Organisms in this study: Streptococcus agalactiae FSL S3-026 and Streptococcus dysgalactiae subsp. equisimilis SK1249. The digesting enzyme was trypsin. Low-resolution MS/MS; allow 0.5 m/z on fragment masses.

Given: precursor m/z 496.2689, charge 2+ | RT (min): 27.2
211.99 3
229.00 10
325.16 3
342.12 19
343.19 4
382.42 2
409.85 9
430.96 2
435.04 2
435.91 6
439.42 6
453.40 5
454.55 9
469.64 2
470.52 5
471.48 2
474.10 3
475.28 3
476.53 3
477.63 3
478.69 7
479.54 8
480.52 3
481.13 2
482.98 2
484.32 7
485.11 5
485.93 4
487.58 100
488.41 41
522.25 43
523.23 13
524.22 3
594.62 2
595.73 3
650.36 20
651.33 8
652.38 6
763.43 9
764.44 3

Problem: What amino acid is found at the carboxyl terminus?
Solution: Arginine (R).

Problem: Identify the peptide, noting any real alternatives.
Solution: NNLKPYSR (confident, 98%)

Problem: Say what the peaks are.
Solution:
522.25 → y4
650.36 → y5
763.43 → y6
229.00 → b2
342.12 → b3
211.99 → b2-NH3
325.16 → b3-NH3
487.58 → parent-H2O(2+)
523.23 → y4 iso1
651.33 → y5 iso1
764.44 → y6 iso1